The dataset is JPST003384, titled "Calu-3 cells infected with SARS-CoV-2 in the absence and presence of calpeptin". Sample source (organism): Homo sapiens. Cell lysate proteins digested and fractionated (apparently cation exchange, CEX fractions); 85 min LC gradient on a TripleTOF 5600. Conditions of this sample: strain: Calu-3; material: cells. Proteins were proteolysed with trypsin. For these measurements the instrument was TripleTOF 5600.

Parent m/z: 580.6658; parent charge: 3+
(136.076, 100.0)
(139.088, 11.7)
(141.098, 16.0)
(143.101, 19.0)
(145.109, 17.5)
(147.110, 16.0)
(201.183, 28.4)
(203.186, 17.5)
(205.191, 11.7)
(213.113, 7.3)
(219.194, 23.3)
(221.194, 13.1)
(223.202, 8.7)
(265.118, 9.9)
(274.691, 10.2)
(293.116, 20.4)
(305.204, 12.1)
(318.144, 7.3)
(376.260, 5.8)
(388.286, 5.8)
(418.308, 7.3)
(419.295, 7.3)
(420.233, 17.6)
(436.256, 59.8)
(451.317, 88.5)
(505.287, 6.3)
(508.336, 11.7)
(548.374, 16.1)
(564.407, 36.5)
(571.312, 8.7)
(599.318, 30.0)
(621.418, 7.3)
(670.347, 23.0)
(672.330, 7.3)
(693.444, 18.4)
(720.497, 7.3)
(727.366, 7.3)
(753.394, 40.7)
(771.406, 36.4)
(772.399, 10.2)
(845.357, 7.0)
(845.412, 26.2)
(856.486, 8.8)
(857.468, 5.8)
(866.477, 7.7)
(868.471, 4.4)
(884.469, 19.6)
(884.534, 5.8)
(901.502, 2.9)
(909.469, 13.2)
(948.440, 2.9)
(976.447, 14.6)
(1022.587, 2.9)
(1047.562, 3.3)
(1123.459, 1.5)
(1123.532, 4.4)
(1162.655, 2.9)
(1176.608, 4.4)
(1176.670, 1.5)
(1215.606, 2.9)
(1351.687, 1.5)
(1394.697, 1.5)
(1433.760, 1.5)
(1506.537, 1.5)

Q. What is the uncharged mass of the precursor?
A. It is 1738.976 Da, since (m/z − 1.00728) × 3 gives that value.

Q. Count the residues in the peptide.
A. It has 9 residues.

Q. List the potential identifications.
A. (itraq8)-MYATIYELK(itraq8), confident, 99%

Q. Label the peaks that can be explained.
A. imm(Y) = 136.076, y1 = 451.317, b1 = 436.256, b4-18 = 753.394, y2 = 564.407, b4 = 771.406, b2 = 599.318, b3 = 670.347, YE internal = 293.116, b5 = 884.469, y3 = 693.444, YE-28 internal = 265.118, a2 = 571.312, b5-18 = 866.477, b7 = 1176.608, b6 = 1047.562